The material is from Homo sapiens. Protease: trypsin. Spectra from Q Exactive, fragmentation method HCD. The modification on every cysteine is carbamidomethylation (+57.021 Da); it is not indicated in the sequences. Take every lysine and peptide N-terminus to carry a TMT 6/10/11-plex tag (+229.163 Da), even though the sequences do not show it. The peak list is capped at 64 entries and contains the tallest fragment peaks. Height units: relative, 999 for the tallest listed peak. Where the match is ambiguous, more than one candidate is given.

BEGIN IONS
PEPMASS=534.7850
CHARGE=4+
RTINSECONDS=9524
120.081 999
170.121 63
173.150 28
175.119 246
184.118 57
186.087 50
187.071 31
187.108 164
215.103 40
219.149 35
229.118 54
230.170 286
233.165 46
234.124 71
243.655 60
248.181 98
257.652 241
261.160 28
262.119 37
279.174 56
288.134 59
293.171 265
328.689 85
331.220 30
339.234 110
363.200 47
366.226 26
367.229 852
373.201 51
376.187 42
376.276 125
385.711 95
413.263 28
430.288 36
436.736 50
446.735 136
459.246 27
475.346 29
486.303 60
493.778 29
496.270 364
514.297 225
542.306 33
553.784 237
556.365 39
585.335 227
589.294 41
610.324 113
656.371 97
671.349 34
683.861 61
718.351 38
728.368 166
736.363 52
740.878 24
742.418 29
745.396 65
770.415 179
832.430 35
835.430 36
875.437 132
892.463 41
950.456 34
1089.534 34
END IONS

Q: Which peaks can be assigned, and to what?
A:
175.12: y1
331.22: y2
430.29: y3
745.40: y6
373.20: y6(2+)
892.46: y7
446.74: y7(2+)
496.27: y8(2+)
553.78: y9(2+)
610.32: y10(2+)
683.86: y11(2+)
740.88: y12(2+)
367.23: b1
184.12: b1(2+)
514.30: b2
257.65: b2(2+)
585.34: b3
293.17: b3(2+)
656.37: b4
328.69: b4(2+)
770.42: b5
385.71: b5(2+)
459.25: b6(2+)
413.26: y3-NH3
542.31: y4-NH3
671.35: y5-NH3
728.37: y6-NH3
875.44: y7-NH3
1089.53: y9-NH3
339.23: a1
486.30: a2
742.42: a5
186.09: internal AN
187.07: internal GE
187.11: internal DV-CO
215.10: internal DV
229.12: internal LD
233.17: internal FL-CO
234.12: internal NF-CO
261.16: internal FL
262.12: internal NF
376.19: internal FLD
120.08: imm(F)
230.17: intact tag

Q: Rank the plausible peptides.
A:
#1 HFAANFLDVFGEEVRR (0.99)

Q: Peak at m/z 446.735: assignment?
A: The ion y7(2+) gives the peak at m/z 446.735; it corresponds to the last 7 residues (FGEEVRR), charge 2+.

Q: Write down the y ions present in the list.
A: y1, y2, y3, y6, y7, y8, y9, y10, y11 and y12.

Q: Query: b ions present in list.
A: b1, b2, b3, b4, b5 and b6.